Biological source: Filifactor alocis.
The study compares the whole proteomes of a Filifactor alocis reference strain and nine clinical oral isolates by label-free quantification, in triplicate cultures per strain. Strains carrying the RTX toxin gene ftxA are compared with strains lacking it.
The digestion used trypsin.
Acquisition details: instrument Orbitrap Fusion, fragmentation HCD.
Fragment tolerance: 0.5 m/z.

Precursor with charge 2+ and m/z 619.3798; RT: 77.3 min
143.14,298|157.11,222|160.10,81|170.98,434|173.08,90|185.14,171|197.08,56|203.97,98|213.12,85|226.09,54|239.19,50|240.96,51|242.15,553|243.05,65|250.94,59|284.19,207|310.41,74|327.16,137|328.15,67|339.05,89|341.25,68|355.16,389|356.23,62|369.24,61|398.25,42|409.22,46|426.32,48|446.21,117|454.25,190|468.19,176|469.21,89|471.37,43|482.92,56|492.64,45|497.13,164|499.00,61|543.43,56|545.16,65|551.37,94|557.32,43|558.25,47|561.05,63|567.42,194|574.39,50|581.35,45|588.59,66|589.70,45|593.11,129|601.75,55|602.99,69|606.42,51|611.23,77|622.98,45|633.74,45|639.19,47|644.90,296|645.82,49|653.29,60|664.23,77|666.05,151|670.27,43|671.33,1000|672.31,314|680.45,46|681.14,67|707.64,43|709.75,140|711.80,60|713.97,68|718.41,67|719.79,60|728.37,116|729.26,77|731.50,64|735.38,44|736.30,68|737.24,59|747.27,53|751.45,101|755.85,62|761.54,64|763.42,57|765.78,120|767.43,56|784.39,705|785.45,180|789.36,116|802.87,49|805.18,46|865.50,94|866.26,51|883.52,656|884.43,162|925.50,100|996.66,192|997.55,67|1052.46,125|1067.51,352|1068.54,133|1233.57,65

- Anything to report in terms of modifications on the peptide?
  No.

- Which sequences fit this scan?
  AVALVLPQLEGK
Reliability: 99%

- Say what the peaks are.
  143.14,a2
170.98,b2
203.97,y2
242.15,b3
327.16,a4
355.16,b4
356.23,b4 isotope
426.32,a5
446.21,y4
454.25,b5
557.32,y5-NH3
567.42,b6
574.39,y5
653.29,y6-H2O
671.33,y6
672.31,y6 isotope
767.43,y7-NH3
784.39,y7
785.45,y7 isotope
865.50,y8-H2O
883.52,y8
884.43,y8 isotope
996.66,y9
997.55,y9 isotope
1067.51,y10
1068.54,y10 isotope

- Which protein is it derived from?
  Glyceraldehyde-3-phosphate dehydrogenase (gap, D6GSK9), residues 219 to 230.

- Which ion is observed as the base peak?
  m/z: 671.33 | Ion: y6 | Description: the last 6 residues (PQLEGK), charge 1+